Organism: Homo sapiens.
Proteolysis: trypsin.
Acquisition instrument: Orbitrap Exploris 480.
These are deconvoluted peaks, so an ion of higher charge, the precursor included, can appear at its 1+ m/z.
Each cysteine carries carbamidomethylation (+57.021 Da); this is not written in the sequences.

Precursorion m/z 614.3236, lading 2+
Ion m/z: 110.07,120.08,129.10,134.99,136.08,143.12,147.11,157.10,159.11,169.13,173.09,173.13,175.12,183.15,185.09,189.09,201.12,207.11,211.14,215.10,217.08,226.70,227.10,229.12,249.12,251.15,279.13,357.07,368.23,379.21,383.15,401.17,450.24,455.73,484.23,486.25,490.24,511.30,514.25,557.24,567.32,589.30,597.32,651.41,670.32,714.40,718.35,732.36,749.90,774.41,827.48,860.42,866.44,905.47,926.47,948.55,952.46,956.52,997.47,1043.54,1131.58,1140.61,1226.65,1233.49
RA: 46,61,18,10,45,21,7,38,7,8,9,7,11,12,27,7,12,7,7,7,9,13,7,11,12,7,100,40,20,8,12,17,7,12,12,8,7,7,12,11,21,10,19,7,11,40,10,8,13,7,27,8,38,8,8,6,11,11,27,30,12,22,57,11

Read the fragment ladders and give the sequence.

The precursor ion (m/z 614.3236, charge 2+) has a neutral mass of 1226.633 Da.

The y series is read from the C-terminus and starts from water plus a proton (19.018):
y ion 368.23: +349.21 = an unresolved gap
y ion 567.32: +199.09 = a gap (could be A + Q, in either order)
y ion 714.40: +147.08 = F
y ion 827.48: +113.08 = L/I
y ion 956.52: +129.04 = E
y ion 1043.54: +87.02 = S
End of the y ladder to MH+: 184.10 = a gap (could be P + S, in either order)

b ladder (N-terminus first), start = proton (1.007):
b2 185.09: +184.08 = a gap (could be P + S, in either order)
b4 401.17: +216.08 = a gap (could be D + T, or E + S, in either order)
b5 514.25: +113.08 = L/I
b7 732.36: +218.11 = a gap (could be A + F, in either order)
b8 860.42: +128.06 = Q
b9 997.47: +137.05 = H
From the end of the b ladder to the whole peptide (MH+, less water): 212.16 = a gap (could be L/I + V, in either order)

Given the precursor mass, the b ion at 732.36 and the y ion at 567.32 break bonds that are 71.03 apart: A

These singly charged ions give only part of the sequence: [184.08]SELFAQH[212.16]. Any L could be I.

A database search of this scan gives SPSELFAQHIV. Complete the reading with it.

SP accounts for the 184.08 gap (calc. 184.085).
IV accounts for the 212.16 gap (calc. 212.152).
Calculated mass 1226.630 Da; observed 1226.633 Da.

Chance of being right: 99%
Peak identities:
mz,ion
368.23,y3
567.32,y5
714.40,y6
827.48,y7
956.52,y8
1043.54,y9
1140.61,y10
185.09,b2
401.17,b4
514.25,b5
732.36,b7
860.42,b8
997.47,b9
383.15,b4-H2O
490.24,b9-H2O 2+
157.10,a2
486.25,a5
379.21,int QHI
484.23,int FAQH
110.07,Imm-H
120.08,Imm-F